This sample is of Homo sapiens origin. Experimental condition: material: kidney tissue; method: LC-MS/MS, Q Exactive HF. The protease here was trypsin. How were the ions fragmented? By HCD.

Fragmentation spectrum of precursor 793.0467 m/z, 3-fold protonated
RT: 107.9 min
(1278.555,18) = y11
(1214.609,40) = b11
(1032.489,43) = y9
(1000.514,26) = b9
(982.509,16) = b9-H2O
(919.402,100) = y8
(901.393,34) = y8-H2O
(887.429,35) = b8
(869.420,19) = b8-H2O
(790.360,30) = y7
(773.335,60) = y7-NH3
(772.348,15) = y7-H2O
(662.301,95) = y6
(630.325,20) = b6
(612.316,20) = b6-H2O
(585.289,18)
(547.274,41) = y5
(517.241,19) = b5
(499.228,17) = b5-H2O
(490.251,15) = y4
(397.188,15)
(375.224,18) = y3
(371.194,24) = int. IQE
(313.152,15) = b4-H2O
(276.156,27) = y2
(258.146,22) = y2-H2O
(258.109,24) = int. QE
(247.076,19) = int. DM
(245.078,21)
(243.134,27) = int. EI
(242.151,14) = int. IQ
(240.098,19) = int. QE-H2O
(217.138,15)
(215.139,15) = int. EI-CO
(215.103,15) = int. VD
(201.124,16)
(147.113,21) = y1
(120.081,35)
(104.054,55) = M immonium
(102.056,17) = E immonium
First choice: AGTTWIQEIVDMIEQN(deam)GDVEK
Confidence: 99%
Runners-up: n/a
Calculated mass: 2376.1155 Da; Precursor mass error: +1.2 ppm; Share of listed intensity explained: 89%; From protein: Sulfotransferase 1C2 (SULT1C2, O00338); Precursor neutral mass: 2376.118 Da